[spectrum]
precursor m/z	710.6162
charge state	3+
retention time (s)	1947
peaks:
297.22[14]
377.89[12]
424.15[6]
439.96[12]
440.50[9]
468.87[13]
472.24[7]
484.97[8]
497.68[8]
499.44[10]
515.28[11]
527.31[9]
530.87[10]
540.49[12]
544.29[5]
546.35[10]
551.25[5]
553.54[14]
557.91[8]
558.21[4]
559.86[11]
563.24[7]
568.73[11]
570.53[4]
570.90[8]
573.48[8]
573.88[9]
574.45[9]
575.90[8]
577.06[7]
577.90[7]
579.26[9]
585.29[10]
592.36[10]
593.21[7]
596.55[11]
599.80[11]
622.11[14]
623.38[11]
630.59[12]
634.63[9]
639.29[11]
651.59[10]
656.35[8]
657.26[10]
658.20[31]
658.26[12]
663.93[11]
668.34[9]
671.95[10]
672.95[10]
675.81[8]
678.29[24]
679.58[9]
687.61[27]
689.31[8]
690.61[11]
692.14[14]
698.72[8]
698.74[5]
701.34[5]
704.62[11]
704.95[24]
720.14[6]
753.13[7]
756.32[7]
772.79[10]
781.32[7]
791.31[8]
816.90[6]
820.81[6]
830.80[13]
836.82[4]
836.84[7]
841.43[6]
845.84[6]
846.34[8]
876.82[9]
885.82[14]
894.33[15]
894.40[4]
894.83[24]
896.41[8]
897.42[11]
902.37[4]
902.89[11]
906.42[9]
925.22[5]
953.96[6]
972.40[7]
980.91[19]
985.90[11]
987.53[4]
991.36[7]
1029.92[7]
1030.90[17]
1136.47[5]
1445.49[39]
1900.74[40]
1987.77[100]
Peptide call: AASIENVLQDS[Phospho]S[Phospho]PEHC[Carbamidomethyl]GR (0.99)
PTMs: phosphorylation on S11, phosphorylation on S12 and carbamidomethylation on C16
Elemental formula: C79H130N26O37P2S
Precursor neutral mass: 2128.827 Da
Peak annotations: {"b5": 472.24, "y10-NH3^2+": 658.20, "y5": 658.26, "p-H2O^3+": 704.62, "p-NH3^3+": 704.95, "y12^2+": 772.79, "y13-H2O^2+": 820.81, "y14-NH3^2+": 885.82, "y14^2+": 894.33, "y14^2+ isotope": 894.83, "y17-H3PO4^2+": 980.91, "y8-H3PO4": 991.36, "y17^2+": 1029.92, "y11": 1445.49, "y15": 1900.74, "y16": 1987.77}

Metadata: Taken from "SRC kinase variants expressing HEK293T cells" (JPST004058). The origin of the sample is Homo sapiens. Recorded for this sample: strain: HEK293T; material: cell lysate; extract: TiO2 phosphopeptide enrichment. Proteolysis: trypsin.